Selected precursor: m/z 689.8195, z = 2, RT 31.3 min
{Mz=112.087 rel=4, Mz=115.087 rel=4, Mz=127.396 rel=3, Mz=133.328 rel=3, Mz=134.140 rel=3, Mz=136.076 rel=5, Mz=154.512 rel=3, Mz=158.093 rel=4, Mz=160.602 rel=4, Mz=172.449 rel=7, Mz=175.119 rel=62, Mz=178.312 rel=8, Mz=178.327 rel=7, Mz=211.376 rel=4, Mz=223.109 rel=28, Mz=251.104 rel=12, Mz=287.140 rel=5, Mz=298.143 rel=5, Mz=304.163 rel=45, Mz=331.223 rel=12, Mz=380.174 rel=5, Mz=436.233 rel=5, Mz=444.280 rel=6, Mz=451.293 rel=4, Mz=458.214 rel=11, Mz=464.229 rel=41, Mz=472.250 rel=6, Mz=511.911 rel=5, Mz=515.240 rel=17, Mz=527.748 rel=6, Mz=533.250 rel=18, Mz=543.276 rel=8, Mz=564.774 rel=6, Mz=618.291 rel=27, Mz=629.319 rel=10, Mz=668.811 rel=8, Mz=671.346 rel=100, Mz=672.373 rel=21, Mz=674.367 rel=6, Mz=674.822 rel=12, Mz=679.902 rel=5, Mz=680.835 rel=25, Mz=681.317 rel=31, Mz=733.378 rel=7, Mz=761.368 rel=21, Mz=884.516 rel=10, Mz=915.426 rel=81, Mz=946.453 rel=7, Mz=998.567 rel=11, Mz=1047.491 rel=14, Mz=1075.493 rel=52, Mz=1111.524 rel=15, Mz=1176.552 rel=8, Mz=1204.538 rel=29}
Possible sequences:
1) SYGRPAEGQEER - firm, 99%
Modifications: none | Theoretical neutral mass: 1377.6273 Da | Precursor error: -2.1 ppm | Explained intensity: 63% | Cleavages seen: 6 of 11 | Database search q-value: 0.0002 | Protein: P-loop containing nucleoside triphosphate hydrolase protein (FGENESH: predicted gene_9.292, A0A0K3CKU9) | Location: 343-354 | Specificity: one end was not made by the enzyme | Residues whose order the peaks leave open: S1-Y2, G3-R4, P5-E7, G8-Q9
Ions assigned:
915.43  y8+
175.12  y1+
1075.49  b10+
304.16  y2+
464.23  b4+
681.32  precursor-NH3++
1204.54  b11+
223.11  a2+
618.29  y5+
680.84  precursor-H2O++
761.37  b7+
1111.52  y10-NH3+
1047.49  a10+
251.10  b2+
458.21  y8++
543.28  b5-H2O+
946.45  b9+
564.77  y10++
527.75  y9-NH3++
287.14  y2-NH3+
298.14  internal PAE
136.08  Imm-Y
436.23  a4+
112.09  Imm-R-NH3
158.09  y1-NH3+

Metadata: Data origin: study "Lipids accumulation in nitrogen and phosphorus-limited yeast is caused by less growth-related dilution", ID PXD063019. Organisms in this study: Yarrowia lipolytica and Rhodotorula toruloides. Sample conditions: strain: IFO0880; material: cells; method: label-free data-dependent acquisition, Orbitrap Fusion Lumos. Digestion enzyme: trypsin. Fragmentation = HCD.